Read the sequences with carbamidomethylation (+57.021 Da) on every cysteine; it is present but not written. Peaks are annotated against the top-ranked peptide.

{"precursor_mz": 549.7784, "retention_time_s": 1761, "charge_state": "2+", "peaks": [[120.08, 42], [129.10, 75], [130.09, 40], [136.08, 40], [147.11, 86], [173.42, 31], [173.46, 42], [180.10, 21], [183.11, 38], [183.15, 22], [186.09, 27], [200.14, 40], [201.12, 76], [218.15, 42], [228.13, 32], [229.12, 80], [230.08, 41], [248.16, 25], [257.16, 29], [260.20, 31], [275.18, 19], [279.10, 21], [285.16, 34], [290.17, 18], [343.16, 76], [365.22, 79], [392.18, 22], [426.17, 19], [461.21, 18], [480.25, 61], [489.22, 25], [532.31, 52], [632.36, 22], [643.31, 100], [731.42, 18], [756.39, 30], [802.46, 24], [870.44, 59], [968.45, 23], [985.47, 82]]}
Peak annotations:
- 147.11: y1 +K
- 218.15: y2 +A
- 365.22: y3 +F
- 480.25: y4 +D
- 643.31: y5 +Y
- 756.39: y6 +L
- 870.44: y7 +N
- 985.47: y8 +D
- 229.12: b2 +ID
- 343.16: b3 +N
- 129.10: y1-H2O
- 130.09: y1-NH3
- 200.14: y2-H2O
- 201.12: a2
- 228.13: internal-NL
- 230.08: internal-DN
- 279.10: internal-YD
- 392.18: internal-LYD
- 426.17: internal-YDF
- 120.08: F immonium
- 136.08: Y immonium
Best match: IDNLYDFAK
Probability: 0.99
Modifications: none
Chemical formula: C51H75N11O16
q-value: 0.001
Protein: DHHA1 domain protein (HMPREF0397_1870, D5RF85)
Residues: 239-247
Organism: Fusobacterium nucleatum
Precursor neutral mass: 1097.542 Da
Order not shown by the fragments: none

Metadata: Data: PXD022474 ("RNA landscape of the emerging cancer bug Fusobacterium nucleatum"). Taxon: Fusobacterium nucleatum subsp. nucleatum ATCC 23726. Proteins alkylated, acetone precipitated and trypsin digested; peptides desalted and analysed by nano LC-MS/MS on an Orbitrap Fusion with PicoView ion source. Experimental condition: strain: ATCC 23726. Protein digestion was performed with trypsin. Setup: Orbitrap Fusion, HCD.